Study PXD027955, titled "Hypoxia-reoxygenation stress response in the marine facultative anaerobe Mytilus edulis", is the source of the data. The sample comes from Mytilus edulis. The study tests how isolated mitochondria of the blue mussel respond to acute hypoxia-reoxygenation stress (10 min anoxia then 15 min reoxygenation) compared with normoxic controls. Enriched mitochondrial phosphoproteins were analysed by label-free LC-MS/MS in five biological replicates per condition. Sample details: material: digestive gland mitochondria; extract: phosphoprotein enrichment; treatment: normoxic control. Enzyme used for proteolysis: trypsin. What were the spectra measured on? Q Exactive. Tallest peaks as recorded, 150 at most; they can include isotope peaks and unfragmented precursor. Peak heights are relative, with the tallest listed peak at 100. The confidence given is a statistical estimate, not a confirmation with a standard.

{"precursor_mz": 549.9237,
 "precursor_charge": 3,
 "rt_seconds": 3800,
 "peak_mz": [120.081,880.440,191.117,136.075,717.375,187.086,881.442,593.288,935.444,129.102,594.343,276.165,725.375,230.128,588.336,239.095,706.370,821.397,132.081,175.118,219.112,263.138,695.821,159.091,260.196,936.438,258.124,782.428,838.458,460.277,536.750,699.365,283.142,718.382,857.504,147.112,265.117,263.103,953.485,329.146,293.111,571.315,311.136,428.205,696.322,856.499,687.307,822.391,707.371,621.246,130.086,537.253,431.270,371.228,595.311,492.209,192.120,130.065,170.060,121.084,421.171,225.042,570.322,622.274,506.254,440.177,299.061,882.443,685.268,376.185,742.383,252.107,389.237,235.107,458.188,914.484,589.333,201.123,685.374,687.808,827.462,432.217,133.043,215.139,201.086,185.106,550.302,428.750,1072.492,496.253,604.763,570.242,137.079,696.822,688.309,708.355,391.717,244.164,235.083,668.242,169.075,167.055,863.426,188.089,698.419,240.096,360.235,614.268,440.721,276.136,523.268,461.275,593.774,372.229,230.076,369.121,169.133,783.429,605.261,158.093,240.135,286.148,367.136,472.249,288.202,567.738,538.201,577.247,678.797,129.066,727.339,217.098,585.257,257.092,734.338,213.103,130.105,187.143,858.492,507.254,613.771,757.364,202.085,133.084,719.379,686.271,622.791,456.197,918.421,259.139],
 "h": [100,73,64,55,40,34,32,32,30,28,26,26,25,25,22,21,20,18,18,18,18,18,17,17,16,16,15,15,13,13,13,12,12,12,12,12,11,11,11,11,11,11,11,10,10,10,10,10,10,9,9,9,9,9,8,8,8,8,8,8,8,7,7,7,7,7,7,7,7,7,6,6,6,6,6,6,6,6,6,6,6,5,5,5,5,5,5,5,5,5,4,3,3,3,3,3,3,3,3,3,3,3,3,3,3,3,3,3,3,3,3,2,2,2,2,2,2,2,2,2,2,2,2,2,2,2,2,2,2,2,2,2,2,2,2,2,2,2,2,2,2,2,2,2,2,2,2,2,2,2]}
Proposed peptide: AWFGNHNDISTETR (secure)
Modified residues: none | Calculated mass: 1646.7437 Da | Intensity explained: 29% | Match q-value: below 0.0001 | Residues whose order the peaks leave open: A1-W2, F3-G4
Assigned peaks:
y1+: 175.12
y2+: 276.17
y4+: 506.25
y5+: 593.29
y6+: 706.37
y7+: 821.40
y8+: 935.44
y9+: 1072.49
y9++: 536.75
y10++: 593.77
y12++: 695.82
b2+: 258.12
b11++: 622.27
y1-NH3+: 158.09
y2-NH3+: 259.14
y8-NH3+: 918.42
y10-NH3++: 585.26
y12-NH3++: 687.31
b11-NH3++: 613.77
a2+: 230.13
int HND: 367.14
int FGNH: 456.20
immonium F: 120.08
immonium W: 159.09
immonium F iso1: 121.08
y4+ iso1: 507.25
y9++ iso1: 537.25
b11-NH3++ iso1: 614.27
y12-NH3++ iso1: 687.81
y12-NH3++ iso2: 688.31
y12++ iso1: 696.32
y12++ iso2: 696.82
y6+ iso1: 707.37
Probably mixed in: AFYEQAEIK (2+, m/z 549.78): y1+ 147.11, b2+ 219.11, y2+ 260.20, y3+ 389.24, y4+ 460.28, y5+ 588.34, y6+ 717.38, y7+ 880.44